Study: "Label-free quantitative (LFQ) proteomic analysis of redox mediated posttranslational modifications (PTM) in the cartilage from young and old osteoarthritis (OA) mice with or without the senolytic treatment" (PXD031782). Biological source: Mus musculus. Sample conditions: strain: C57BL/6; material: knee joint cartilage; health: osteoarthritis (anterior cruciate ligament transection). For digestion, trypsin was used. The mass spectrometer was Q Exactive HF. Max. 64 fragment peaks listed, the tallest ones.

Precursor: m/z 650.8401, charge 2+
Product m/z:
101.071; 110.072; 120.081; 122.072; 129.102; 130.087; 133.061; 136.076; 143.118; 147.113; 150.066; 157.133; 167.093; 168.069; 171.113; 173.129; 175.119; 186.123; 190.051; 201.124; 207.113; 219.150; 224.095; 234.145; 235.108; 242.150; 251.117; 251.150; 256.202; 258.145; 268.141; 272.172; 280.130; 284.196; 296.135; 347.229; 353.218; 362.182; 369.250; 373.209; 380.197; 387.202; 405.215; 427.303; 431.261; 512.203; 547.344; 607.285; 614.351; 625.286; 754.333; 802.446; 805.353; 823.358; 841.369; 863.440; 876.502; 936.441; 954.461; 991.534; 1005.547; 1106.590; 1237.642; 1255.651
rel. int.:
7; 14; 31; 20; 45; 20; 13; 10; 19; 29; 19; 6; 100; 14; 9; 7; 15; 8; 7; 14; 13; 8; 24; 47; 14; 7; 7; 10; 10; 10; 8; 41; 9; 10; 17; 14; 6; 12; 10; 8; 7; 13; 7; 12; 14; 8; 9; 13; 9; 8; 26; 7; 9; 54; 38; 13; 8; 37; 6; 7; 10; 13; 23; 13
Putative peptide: (+57.02)-HTESLESLLSK
Probability: 60%
Not ruled out: H(+57.02)TESLESLLSK (confidence 30%)
The site of the modification is ambiguous.
Fragment ions, assuming the first:
147.11 y1+
234.15 y2+
347.23 y3+
547.34 y5+
876.50 y8+
1005.55 y9+
1106.59 y10+
296.14 b2+
625.29 b5+
754.33 b6+
841.37 b7+
954.46 b8+
129.10 y1-H2O+
130.09 y1-NH3+
607.29 b5-H2O+
823.36 b7-H2O+
936.44 b8-H2O+
167.09 a1+
268.14 a2+
173.13 internal-SL-CO
201.12 internal-SL
110.07 immonium H